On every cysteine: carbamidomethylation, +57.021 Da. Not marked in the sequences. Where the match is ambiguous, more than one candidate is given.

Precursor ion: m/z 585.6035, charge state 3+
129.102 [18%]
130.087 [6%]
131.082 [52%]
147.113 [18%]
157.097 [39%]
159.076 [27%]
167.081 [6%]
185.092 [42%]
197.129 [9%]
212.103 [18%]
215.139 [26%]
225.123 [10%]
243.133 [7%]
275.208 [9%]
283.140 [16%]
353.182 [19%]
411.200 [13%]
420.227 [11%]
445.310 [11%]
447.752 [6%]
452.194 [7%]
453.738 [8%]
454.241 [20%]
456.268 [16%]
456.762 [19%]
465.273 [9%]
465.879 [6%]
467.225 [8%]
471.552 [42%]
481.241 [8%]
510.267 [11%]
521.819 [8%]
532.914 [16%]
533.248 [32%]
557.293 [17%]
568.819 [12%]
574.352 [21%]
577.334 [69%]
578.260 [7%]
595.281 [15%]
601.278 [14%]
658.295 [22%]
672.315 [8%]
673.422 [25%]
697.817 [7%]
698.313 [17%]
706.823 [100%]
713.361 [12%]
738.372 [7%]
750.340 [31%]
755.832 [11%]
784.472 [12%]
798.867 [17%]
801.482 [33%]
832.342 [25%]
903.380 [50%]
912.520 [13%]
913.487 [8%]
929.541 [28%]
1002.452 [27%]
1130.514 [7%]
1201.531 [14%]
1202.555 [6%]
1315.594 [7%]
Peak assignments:
- 129.102: y1-H2O
- 130.087: y1-NH3
- 131.082: a2
- 147.113: y1
- 159.076: b2
- 283.140: PNA internal
- 353.182: APSP internal
- 411.200: PNAQ internal
- 420.227: y3
- 452.194: y7++
- 467.225: PSPNA internal
- 510.267: PNAQV internal
- 532.914: y14+++
- 557.293: y4
- 595.281: PSPNAQ internal
- 601.278: y10++
- 658.295: y11++
- 672.315: y5
- 697.817: y12-H2O++
- 698.313: y12-NH3++
- 706.823: y12++
- 750.340: y13++
- 798.867: y14++
- 832.342: y6
- 903.380: y7
- 1002.452: y8
- 1130.514: y9
- 1315.594: y11
Possible sequences:
* SAPSPNAQVACDHCLK, confident, 99%
Formula: C71H115N23O25S2 | Calculated mass: 1753.7876 Da | Precursor mass error: +0.6 ppm | Explained intensity: 48% | Cleavages seen: 13 of 15

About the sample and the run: The analysed material came from Homo sapiens. Conditions of this sample: run type: fraction series; strain: Hep3B; material: cells; health: hepatocellular carcinoma; method: Q Exactive, data-dependent LC-MS/MS; fraction: fraction 22. For these spectra the fragmentation method was HCD.